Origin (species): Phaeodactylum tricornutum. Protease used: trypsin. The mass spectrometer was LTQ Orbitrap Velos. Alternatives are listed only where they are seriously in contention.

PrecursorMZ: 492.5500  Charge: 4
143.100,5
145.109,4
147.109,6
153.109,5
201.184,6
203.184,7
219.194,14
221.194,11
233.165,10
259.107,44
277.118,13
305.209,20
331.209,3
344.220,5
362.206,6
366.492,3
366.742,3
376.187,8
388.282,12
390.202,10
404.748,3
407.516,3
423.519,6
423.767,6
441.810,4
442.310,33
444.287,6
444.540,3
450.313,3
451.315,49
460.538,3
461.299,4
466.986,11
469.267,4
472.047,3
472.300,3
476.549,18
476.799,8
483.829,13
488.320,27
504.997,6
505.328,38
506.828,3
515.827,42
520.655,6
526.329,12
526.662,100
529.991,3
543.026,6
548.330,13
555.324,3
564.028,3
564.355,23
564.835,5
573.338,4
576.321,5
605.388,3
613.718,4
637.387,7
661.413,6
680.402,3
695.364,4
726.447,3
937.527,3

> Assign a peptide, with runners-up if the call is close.
[+42.0106]-SFIDK[+304.2054]M[+15.9949]K[+304.2054]K[+304.2054], confident

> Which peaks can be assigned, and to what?
y1 +K[+304.2054] = 451.315 | y2 2+ +K[+304.2054] = 442.310 | y3 2+ +M[+15.9949] = 515.827 | y3 3+ = 344.220 | y4 3+ +K[+304.2054] = 488.320 | y5 3+ +D = 526.662 | y6 3+ +I = 564.355 | y6 4+ = 423.519 | b2 +[+42.0106]-SF = 277.118 | b3 +I = 390.202 | b5 +DK[+304.2054] = 937.527 | b5 2+ = 469.267 | y3-CH4SO 2+ = 483.829 | b2-H2O = 259.107 | a3 = 362.206 | parent-CH4SO 4+ = 476.549 | internal FID = 376.187 | internal DK[+304.2054] = 548.330 | internal IDK[+304.2054] = 661.413 | internal DK[+304.2054]M[+15.9949] = 695.364 | intact tag = 305.209 | y6 4+ isotope = 423.767 | parent-CH4SO 4+ isotope = 476.799